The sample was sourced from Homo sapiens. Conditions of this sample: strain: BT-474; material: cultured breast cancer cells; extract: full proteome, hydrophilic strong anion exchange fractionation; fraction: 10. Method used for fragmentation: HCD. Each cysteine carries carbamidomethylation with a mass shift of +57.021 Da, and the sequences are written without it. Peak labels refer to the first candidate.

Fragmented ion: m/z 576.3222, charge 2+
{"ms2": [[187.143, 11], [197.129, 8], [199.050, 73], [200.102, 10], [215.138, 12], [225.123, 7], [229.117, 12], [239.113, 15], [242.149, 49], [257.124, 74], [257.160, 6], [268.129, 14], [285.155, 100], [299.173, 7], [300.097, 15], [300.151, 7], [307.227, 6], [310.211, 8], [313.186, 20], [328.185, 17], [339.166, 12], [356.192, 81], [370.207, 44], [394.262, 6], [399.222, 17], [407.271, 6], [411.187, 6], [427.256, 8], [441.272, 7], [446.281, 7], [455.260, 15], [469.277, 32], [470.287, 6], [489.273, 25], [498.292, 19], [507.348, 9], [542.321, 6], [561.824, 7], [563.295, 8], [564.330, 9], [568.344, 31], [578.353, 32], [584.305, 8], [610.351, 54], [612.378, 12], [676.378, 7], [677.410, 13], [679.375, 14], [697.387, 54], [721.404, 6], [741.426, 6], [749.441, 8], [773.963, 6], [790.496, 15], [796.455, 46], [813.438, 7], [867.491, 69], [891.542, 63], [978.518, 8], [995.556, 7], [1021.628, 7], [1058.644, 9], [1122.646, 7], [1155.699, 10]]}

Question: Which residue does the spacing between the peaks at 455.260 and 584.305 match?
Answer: Gap: 129.045 | Match: glutamate (E) | Residue mass: 129.043

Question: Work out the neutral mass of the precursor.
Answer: That works out to 1150.630 Da: (m/z − 1.00728) × 2.

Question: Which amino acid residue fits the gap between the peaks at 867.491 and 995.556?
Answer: A difference of 128.065 is observed; it matches glutamine (Q), residue mass 128.059.

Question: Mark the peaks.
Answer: y2 at 257.124, y3 at 370.207, y4 at 469.277, y5 at 568.344, y6 at 697.387, y7 at 796.455, y8 at 867.491, y9 at 995.556, b2 at 285.155, b3 at 356.192, b4 at 455.260, b5 at 584.305, y2-H2O at 239.113, y6-H2O at 679.375, y9-NH3 at 978.518, y9-H2O^2+ at 489.273, b2-NH3 at 268.129, b3-NH3 at 339.166, a2 at 257.160, internal IT-CO at 187.143, internal IT-H2O at 197.129, internal QA at 200.102, internal IT at 215.138, internal VE at 229.117, internal QAV at 299.173, internal VEV at 328.185, internal AVEV at 399.222, internal VEVV at 427.256, internal EVVI at 441.272

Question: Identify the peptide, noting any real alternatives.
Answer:
#1 [+43.0058]-LQAVEVVITH | near certain

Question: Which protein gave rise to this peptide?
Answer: Calcium-regulated heat-stable protein 1 (CARHSP1, Q9Y2V2), residues 121 to 130.